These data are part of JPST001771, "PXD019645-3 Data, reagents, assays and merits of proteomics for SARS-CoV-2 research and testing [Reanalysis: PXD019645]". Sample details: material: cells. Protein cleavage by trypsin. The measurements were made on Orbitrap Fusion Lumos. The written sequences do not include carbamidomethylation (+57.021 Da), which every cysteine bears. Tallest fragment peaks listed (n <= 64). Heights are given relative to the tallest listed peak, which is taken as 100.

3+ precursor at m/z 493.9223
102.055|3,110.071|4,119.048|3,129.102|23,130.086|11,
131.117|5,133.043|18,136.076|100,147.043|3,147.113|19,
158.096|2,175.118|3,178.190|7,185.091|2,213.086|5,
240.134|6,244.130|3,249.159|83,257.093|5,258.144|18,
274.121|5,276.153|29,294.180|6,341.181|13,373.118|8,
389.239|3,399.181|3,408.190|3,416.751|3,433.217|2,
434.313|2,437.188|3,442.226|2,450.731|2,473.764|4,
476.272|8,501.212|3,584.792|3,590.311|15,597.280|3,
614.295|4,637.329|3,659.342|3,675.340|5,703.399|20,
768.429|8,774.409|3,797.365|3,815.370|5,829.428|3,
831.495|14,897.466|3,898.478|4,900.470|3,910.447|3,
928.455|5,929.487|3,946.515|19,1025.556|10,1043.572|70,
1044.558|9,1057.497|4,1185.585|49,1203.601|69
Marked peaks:
147.113	y1 +K
276.153	y2 +E
389.239	y3 +I
476.272	y4 +S
590.311	y5 +N
703.399	y6 +I
831.495	y7 +K
946.515	y8 +D
473.764	y8++
1043.572	y9 +P
1203.601	y10 +C
437.188	b3 +YIC
129.102	y1-H2O
130.086	y1-NH3
258.144	y2-H2O
929.487	y8-NH3
1025.556	y9-H2O
1185.585	y10-H2O
249.159	a2
185.091	PD-CO internal
213.086	PD internal
244.130	DK internal
274.121	IC internal
341.181	PDK internal
373.118	CPD internal
501.212	CPDK internal
102.055	immonium E
133.043	immonium C(cam)
136.076	immonium Y
First choice: YICPDKINSIEK - near certain, 99%
Molecular formula: C65H106N16O21S
Calculated monoisotopic mass: 1478.7439 Da
Bonds covered: 10 of 11
Neutral mass: 1478.745 Da
Order not shown by the fragments: Y1-I2